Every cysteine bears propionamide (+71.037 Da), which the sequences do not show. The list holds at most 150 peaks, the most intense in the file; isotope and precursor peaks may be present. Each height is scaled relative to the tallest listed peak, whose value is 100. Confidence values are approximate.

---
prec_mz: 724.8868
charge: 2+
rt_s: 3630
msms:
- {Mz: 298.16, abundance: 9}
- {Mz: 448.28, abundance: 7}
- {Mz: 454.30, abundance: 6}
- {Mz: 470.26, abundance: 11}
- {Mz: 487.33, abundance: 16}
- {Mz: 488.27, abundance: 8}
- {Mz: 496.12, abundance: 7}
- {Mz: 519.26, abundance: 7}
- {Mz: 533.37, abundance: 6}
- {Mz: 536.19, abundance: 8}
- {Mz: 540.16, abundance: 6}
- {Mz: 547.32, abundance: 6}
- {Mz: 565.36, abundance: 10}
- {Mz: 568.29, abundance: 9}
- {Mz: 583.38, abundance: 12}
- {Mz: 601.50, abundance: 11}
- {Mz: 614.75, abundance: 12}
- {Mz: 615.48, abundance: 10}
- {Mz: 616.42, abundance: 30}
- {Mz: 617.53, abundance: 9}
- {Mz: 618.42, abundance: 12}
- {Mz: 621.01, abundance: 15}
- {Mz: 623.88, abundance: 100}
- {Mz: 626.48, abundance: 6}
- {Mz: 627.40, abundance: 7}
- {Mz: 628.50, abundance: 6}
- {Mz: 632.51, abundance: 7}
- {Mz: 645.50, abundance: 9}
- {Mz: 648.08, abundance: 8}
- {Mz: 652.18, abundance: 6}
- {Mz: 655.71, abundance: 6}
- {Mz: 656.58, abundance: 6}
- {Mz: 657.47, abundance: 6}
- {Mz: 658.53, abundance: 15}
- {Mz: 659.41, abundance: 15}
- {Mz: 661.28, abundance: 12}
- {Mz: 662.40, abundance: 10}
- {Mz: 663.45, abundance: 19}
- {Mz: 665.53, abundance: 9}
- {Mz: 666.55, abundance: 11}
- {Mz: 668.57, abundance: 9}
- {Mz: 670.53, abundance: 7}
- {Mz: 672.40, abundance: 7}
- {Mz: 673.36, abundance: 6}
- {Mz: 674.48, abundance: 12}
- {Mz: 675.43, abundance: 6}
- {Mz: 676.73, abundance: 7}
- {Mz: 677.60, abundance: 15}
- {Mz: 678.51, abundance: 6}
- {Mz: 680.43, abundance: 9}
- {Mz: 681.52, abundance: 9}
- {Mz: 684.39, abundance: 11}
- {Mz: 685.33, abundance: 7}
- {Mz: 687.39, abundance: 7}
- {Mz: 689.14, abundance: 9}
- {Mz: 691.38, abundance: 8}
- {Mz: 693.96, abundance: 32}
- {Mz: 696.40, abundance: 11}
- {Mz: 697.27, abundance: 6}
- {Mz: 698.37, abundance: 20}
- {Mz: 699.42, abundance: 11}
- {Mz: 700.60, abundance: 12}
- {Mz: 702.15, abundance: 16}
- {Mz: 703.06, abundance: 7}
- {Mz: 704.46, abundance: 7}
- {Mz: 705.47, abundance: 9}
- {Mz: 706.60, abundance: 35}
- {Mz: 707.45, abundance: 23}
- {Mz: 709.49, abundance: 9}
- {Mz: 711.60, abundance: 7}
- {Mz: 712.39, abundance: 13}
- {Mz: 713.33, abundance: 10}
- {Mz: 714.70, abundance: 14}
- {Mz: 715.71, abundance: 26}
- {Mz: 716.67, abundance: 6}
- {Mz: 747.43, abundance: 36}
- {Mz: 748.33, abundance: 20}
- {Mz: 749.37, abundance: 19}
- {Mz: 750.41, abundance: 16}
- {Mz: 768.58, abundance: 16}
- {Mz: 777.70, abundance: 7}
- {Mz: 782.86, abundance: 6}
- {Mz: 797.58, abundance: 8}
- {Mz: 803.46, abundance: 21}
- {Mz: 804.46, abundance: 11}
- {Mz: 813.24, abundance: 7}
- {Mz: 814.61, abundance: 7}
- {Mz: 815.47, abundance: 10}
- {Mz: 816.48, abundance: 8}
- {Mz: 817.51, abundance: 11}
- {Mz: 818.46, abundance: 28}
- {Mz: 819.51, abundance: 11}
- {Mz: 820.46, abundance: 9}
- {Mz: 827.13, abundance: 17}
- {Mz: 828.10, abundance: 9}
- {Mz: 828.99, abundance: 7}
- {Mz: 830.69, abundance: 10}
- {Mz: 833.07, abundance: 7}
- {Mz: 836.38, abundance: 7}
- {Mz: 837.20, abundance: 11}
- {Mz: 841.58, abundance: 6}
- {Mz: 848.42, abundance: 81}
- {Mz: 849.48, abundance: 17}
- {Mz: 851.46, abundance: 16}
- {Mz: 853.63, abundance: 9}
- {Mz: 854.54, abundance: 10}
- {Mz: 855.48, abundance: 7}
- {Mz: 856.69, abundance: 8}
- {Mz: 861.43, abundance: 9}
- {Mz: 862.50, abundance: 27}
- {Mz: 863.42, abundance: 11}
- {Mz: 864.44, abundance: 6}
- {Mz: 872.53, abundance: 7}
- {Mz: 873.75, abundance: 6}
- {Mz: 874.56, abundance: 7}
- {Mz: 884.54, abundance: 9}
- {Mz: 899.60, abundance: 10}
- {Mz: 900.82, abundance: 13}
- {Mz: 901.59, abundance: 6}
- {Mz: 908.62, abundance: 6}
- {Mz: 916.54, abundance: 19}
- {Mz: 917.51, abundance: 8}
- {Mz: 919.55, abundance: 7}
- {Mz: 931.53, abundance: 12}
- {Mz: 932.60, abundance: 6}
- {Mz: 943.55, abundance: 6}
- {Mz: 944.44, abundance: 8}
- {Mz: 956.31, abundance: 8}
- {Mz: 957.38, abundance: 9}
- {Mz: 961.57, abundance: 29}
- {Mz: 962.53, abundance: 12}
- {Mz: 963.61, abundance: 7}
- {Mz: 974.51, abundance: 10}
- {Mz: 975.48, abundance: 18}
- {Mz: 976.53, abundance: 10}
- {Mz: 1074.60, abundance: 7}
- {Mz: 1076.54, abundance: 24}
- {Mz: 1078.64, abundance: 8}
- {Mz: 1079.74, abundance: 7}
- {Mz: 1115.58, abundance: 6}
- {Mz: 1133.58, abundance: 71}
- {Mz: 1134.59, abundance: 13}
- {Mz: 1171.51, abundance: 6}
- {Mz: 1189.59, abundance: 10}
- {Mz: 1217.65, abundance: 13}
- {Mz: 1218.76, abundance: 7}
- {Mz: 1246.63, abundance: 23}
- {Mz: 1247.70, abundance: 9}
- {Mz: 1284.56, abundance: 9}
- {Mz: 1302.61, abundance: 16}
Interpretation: TTIGDLTMEQVLK
Posterior probability: 0.99
Other contenders: none in contention
Calculated mass: 1447.7592 Da; Matched intensity: 30%; Backbone bonds with an ion: 10 of 12; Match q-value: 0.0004; Neutral mass: 1447.759 Da; Order not fixed by the main ion series: Q10-V11
Peak labels: 487.33 = y4; 616.42 = y5; 747.43 = y6; 848.42 = y7; 961.57 = y8; 1076.54 = y9; 1133.58 = y10; 1246.63 = y11; 623.88 = y11(2+); 1189.59 = b11; 1302.61 = b12; 943.55 = y8-H2O; 1115.58 = y10-H2O; 298.16 = b3-H2O; 684.39 = b7-H2O; 944.44 = b9-H2O; 1171.51 = b11-H2O; 470.26 = b5-H2O or y4-NH3; 617.53 = y5 isotope; 748.33 = y6 isotope; 849.48 = y7 isotope; 1134.59 = y10 isotope; 1247.70 = y11 isotope

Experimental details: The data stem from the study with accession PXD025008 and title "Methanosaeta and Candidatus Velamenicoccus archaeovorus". Sample conditions: run type: fraction series; organism: Methanosaeta and Candidatus Velamenicoccus archaeovorus (enrichment culture); material: cells; medium: methanogenic medium with limonene as carbon source; fraction: gel slice 10. For digestion, trypsin was used. Setup: LTQ Orbitrap Velos, CID. Fragment tolerance: 0.5 m/z.